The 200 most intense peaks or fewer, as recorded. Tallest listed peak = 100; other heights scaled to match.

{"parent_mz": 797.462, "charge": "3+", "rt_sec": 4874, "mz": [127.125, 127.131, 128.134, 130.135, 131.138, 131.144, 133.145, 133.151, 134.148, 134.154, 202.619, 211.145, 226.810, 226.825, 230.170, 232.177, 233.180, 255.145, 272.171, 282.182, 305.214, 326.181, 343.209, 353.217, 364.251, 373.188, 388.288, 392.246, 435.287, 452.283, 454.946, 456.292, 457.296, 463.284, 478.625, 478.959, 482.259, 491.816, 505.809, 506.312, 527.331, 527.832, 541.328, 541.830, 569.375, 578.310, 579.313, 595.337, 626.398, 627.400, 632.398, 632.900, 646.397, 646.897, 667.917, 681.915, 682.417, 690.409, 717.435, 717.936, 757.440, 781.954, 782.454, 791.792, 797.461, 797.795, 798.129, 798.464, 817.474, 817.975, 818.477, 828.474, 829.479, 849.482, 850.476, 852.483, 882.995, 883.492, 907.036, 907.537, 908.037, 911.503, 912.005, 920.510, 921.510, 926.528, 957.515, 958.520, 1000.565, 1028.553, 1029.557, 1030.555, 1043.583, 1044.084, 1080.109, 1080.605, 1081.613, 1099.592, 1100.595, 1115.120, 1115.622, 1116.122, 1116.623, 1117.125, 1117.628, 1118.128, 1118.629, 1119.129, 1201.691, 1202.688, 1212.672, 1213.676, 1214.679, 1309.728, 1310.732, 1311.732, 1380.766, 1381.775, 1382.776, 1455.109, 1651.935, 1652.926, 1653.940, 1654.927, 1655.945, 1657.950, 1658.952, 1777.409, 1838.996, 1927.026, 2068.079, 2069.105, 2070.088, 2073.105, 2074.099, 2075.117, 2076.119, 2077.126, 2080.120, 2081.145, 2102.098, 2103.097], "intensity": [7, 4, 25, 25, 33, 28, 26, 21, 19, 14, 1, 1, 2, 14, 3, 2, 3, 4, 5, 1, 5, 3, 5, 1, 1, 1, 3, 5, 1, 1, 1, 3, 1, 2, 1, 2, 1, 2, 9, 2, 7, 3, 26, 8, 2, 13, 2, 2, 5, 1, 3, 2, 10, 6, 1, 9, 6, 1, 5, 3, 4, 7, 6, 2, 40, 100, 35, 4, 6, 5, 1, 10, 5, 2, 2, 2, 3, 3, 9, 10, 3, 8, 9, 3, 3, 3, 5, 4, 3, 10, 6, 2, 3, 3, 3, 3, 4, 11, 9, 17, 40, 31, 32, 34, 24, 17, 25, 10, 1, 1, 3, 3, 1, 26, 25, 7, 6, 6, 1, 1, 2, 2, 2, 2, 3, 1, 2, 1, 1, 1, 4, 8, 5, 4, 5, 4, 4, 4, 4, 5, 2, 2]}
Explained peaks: 272.17 (y2) | 343.21 (y3) | 456.29 (y4) | 569.38 (y5) | 626.40 (y6) | 757.44 (y7) | 828.47 (y8) | 957.52 (y9) | 1028.55 (y10) | 1099.59 (y11) | 1212.67 (y12) | 1309.73 (y13) | 1380.77 (y14) | 907.04 (y15++) | 392.25 (b1) | 463.28 (b2) | 578.31 (b3) | 505.81 (b4++) | 541.33 (b5++) | 646.40 (b7++) | 681.92 (b8++) | 717.44 (b9++) | 781.95 (b10++) | 817.47 (b11++) | 883.00 (b12++) | 911.50 (b13++) | 255.15 (y2-NH3) | 326.18 (y3-NH3) | 364.25 (a1) | 435.29 (a2) | 791.79 (precursor-NH3+++) | 797.46 (precursor+++) | 211.15 (internal PL) | 282.18 (internal APL) | 353.22 (internal APLA) | 373.19 (internal AMGI) | 482.26 (internal PLAAE) | 690.41 (internal ADK[+304.2071]A) | 305.21 (tag ion) | 127.13 (reporter) | 127.13 (reporter) | 128.13 (reporter) | 130.14 (reporter) | 131.14 (reporter) | 131.14 (reporter) | 133.15 (reporter) | 133.15 (reporter) | 134.15 (reporter) | 134.15 (reporter) | 457.30 (y4 isotope) | 506.31 (b4++ isotope) | 541.83 (b5++ isotope) | 579.31 (b3 isotope) | 627.40 (y6 isotope) | 646.90 (b7++ isotope) | 682.42 (b8++ isotope) | 717.94 (b9++ isotope) | 782.45 (b10++ isotope) | 797.80 (precursor+++ isotope) | 798.13 (precursor+++ 2nd isotope) | 798.46 (precursor+++ 3rd isotope) | 817.98 (b11++ isotope) | 818.48 (b11++ 2nd isotope) | 829.48 (y8 isotope) | 883.49 (b12++ isotope) | 907.54 (y15++ isotope) | 908.04 (y15++ 2nd isotope) | 912.01 (b13++ isotope) | 958.52 (y9 isotope) | 1029.56 (y10 isotope) | 1030.56 (y10 2nd isotope) | 1100.60 (y11 isotope) | 1213.68 (y12 isotope) | 1214.68 (y12 2nd isotope) | 1310.73 (y13 isotope) | 1311.73 (y13 2nd isotope) | 1381.78 (y14 isotope) | 1382.78 (y14 2nd isotope)
Best match: [+304.2071]-SADK[+304.2071]APLAAEAMGIIAPR
Match confidence: 0.99
Competing matches: none
Modifications: a TMTpro tag on the N-terminus and a TMTpro tag on K4
Elemental formula: C93[13C]14H182N24[15N]4O30S
Theoretical neutral mass: 2389.3648 Da
Cleavages seen: 16 of 17
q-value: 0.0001
Residues the ladder does not order: P17-R18

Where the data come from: Proteins were digested with trypsin. The mass spectrometer used for acquisition was Orbitrap Fusion Lumos.